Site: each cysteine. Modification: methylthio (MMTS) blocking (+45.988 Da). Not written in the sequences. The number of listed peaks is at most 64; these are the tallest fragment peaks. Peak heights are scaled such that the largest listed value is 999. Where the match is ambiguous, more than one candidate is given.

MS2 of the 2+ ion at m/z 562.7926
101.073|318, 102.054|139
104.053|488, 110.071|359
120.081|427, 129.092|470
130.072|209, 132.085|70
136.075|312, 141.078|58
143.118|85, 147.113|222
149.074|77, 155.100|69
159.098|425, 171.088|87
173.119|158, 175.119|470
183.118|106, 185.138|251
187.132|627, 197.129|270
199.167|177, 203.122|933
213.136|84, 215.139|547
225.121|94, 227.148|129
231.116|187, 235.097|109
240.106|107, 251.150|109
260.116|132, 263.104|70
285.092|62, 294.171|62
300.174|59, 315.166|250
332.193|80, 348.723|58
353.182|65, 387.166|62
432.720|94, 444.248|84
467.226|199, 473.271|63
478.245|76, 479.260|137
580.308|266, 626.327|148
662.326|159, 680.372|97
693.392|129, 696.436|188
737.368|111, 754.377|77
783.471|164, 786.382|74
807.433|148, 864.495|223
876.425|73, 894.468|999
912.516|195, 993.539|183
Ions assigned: y1 +R at 175.119, y3 +YE at 467.226, y4 +L at 580.308, y5 +L at 693.392, y6 +N at 807.433, y7 +S at 894.468, y8 +V at 993.539, b2 +MV at 231.116, a2 at 203.122, internal SNL at 315.166, immonium E at 102.054, immonium M at 104.053, immonium Y at 136.075
Candidates:
1) MVSNLLYER - 0.99
Calculated monoisotopic mass: 1123.5696 Da; Precursor error: +0.9 ppm; Cleavages seen: 7 of 8; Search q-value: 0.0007; Species: Gallus gallus; Residues whose order the peaks leave open: Y7-E8

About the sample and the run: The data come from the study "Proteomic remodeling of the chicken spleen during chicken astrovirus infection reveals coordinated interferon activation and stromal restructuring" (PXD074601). Source species: Gallus gallus. Recorded for this sample: strain: specific-pathogen-free White Leghorn; material: spleen; time: 4 days post-infection. The digesting enzyme was trypsin. Instrument for these spectra: Q Exactive.